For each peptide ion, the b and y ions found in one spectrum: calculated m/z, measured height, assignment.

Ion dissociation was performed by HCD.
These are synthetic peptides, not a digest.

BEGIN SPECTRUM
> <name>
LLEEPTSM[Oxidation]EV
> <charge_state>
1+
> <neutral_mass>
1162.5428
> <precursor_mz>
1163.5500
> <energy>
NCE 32
679.297   999 = y6
227.175   140 = b2
394.164   120 = y3
356.218   90 = b3
481.196   90 = y4
485.261   80 = b4
683.361   50 = b6
770.393   50 = b7
1046.471   40 = b9
582.244   30 = y5
END SPECTRUM

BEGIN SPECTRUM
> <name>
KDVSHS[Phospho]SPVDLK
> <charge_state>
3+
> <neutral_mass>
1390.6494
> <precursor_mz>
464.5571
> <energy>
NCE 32
260.197   999 = y2
147.113   589 = y1
571.345   210 = y5
375.224   120 = y3
658.377   100 = y6
566.737   90 = b10^2
632.284   90 = y11^2
284.148   70 = b5^2
481.721   70 = y8^2
244.129   60 = b2
525.237   60 = y9^2
343.198   50 = b3
430.230   50 = b4
459.689   50 = b8^2
567.289   50 = b5
286.176   40 = y5^2
474.292   40 = y4
623.279   30 = b11^2
367.647   20 = b6^2
821.319   20 = b7
1132.467   20 = b10
END SPECTRUM

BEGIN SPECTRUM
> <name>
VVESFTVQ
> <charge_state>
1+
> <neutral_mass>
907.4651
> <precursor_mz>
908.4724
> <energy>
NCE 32
199.144   999 = b2
147.076   639 = y1
328.187   589 = b3
415.219   390 = b4
246.145   380 = y2
663.335   240 = b6
347.193   170 = y3
END SPECTRUM

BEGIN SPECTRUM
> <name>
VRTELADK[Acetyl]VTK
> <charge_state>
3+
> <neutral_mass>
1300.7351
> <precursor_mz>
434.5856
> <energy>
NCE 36
486.267   999 = b4
599.351   370 = b5
632.361   300 = y5
248.160   280 = y2
147.113   200 = y1
703.398   200 = y6
347.229   140 = y3
517.334   130 = y4
256.177   100 = b2
357.224   80 = b3
785.415   70 = b7
670.388   40 = b6
243.637   20 = b4^2
955.521   10 = b8
END SPECTRUM

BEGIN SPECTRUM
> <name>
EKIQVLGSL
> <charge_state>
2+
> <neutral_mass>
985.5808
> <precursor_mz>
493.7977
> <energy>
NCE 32
132.102   999 = y1
219.134   729 = y2
258.145   689 = b2
371.229   400 = b3
276.155   220 = y3
598.356   210 = b5
389.239   100 = y4
499.287   100 = b4
711.440   90 = b6
768.461   80 = b7
855.493   70 = b8
428.250   50 = b8^2
488.308   40 = y5
356.224   10 = b6^2
857.545   10 = y8
END SPECTRUM

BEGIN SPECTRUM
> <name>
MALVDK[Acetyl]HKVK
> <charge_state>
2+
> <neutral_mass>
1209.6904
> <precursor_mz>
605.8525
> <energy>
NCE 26
504.814   999 = y8^2
796.468   749 = y6
895.536   729 = y7
203.085   659 = b2
316.169   539 = b3
540.332   519 = y9^2
1008.620   410 = y8
532.800   330 = b9^2
681.441   260 = y5
448.272   240 = y7^2
1064.592   240 = b9
246.181   220 = y2
147.113   180 = y1
965.524   180 = b8
1079.657   140 = y9
511.335   130 = y4
374.276   120 = y3
415.237   90 = b4
837.429   90 = b7
530.264   80 = b5
483.266   60 = b8^2
398.737   50 = y6^2
700.370   20 = b6
END SPECTRUM

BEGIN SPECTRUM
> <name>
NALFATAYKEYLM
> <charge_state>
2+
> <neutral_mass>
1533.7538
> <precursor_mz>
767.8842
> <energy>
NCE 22
299.171   999 = b3
1272.626   819 = b11
1236.597   669 = y10
263.142   569 = y2
1089.529   569 = y9
1018.491   450 = y8
1109.563   450 = b10
636.817   370 = b11^2
846.407   360 = y6
150.058   330 = y1
446.240   330 = b4
693.359   270 = b12^2
917.444   270 = y7
186.087   250 = b2
517.277   230 = b5
1385.710   220 = b12
555.285   210 = b10^2
683.343   190 = y5
618.325   160 = b6
852.425   110 = b8
1349.681   100 = y11
689.362   90 = b7
426.206   50 = y3
675.344   50 = y11^2
980.520   40 = b9
618.802   20 = y10^2
490.764   10 = b9^2
END SPECTRUM

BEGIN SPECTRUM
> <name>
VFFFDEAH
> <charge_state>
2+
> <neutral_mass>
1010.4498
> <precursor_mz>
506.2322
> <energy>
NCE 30
765.320   999 = y6
247.144   440 = b2
618.252   440 = y5
156.077   430 = y1
227.114   240 = y2
471.183   240 = y4
912.389   210 = y7
356.156   90 = y3
383.164   80 = y6^2
394.213   30 = b3
END SPECTRUM

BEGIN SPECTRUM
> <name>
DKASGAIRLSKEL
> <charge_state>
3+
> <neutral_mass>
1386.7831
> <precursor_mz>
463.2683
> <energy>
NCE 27
572.838   999 = y11^2
537.319   351 = y10^2
564.330   162 = b11^2
244.129   108 = b2
628.852   108 = b12^2
493.803   81 = y9^2
132.102   54 = y1
315.166   54 = b3
END SPECTRUM

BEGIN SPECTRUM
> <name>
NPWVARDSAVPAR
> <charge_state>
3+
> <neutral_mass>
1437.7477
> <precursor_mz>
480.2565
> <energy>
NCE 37
521.294   999 = y10^2
175.119   649 = y1
614.333   649 = y11^2
343.209   450 = y3
471.759   270 = y9^2
600.346   140 = y6
715.373   120 = y7
246.156   70 = y2
442.277   70 = y4
662.860   70 = y12^2
436.241   60 = y8^2
597.307   60 = b11^2
172.108   50 = y3^2
212.103   30 = b2
420.212   30 = b7^2
398.182   20 = b3
END SPECTRUM